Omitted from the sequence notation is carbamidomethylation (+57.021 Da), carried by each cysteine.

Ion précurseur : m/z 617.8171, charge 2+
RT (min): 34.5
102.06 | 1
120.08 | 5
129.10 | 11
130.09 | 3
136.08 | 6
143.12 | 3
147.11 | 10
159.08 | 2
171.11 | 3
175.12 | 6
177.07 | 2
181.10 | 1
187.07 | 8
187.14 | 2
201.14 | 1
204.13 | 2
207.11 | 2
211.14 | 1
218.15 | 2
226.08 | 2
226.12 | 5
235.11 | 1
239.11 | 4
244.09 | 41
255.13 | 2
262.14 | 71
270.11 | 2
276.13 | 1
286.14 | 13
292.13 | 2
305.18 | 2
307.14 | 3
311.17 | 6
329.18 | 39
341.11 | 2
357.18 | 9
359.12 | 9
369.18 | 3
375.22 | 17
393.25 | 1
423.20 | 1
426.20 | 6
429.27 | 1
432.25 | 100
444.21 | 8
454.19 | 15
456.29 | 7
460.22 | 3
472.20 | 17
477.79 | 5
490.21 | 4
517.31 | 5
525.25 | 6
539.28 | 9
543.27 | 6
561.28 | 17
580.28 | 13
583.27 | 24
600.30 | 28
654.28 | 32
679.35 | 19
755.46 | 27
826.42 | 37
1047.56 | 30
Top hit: (fo)-GIPHFVFFDK (possible, 45%)
Neutral mass: 1233.620 Da
Fragment matches:
Imm-F: 120.08
y1-18: 129.10
y1-17: 130.09
y1: 147.11
a2: 171.11
b2-18: 181.10
y2: 262.14
b5: 580.28
b6: 679.35
b7: 826.42

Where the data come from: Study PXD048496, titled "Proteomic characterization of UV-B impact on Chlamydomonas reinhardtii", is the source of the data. Sample species: Chlamydomonas reinhardtii. Conditions of this sample: material: cells, membrane-enriched pellet; treatment: UV-B; time: 16 h; medium: High Salt Medium. Digestion enzyme: trypsin. Source instrument: Q Exactive HF.